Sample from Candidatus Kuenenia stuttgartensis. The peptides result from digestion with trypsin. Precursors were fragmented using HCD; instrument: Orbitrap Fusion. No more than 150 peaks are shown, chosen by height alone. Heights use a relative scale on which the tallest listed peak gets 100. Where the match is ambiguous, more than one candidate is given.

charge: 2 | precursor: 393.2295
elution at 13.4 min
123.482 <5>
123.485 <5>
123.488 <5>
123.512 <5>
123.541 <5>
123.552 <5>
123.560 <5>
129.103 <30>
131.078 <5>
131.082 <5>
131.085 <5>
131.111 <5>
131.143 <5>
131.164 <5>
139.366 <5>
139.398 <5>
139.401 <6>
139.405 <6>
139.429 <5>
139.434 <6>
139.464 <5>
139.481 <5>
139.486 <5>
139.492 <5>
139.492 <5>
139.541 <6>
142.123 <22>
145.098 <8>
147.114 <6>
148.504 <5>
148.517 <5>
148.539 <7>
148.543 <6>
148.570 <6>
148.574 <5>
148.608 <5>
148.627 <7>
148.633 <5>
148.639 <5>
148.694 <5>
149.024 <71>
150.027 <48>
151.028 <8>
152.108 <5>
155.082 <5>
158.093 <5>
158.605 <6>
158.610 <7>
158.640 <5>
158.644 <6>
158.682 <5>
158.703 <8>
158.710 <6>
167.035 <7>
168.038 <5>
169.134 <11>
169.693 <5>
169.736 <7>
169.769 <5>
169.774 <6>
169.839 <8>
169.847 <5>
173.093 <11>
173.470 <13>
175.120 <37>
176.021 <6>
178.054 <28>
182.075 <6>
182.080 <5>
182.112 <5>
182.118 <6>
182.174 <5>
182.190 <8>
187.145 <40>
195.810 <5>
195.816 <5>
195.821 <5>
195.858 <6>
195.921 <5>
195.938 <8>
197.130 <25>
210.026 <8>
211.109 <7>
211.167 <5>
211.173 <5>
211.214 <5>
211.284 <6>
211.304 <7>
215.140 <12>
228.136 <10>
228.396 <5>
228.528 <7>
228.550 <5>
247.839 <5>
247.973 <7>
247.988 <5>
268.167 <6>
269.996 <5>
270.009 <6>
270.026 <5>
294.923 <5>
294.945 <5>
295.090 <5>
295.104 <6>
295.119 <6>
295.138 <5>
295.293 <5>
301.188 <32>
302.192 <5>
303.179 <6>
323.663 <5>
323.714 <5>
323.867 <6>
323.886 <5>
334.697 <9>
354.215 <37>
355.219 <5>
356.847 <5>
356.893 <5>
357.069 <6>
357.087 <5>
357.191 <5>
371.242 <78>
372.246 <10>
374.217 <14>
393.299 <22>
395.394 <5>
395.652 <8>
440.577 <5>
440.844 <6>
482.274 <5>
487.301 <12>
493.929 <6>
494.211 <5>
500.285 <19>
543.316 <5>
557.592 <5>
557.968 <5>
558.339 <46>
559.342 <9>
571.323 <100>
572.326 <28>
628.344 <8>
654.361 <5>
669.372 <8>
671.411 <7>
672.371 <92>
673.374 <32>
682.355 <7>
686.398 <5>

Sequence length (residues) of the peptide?
Residue count: 7.

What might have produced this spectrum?
#1 ITAEPVR | confident

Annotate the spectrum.
175.12 y1 +R, 371.24 y3 +PV, 500.29 y4 +E, 571.32 y5 +A, 672.37 y6 +T, 215.14 b2 +IT, 158.09 y1-NH3, 354.22 y3-NH3, 482.27 y4-H2O, 654.36 y6-H2O, 197.13 b2-H2O, 268.17 b3-H2O, 187.15 a2, 355.22 y3-NH3 M+1, 372.25 y3 M+1, 572.33 y5 M+1, 673.37 y6 M+1

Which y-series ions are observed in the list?
y1, y3, y4, y5 and y6.

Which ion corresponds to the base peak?
Assignment for m/z 571.323: y5, i.e. the last 5 residues (AEPVR), charge 1+.

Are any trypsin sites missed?
Count: 0.

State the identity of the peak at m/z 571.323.
m/z 571.323 is assigned as y5, that is, the last 5 residues (AEPVR), charge 1+.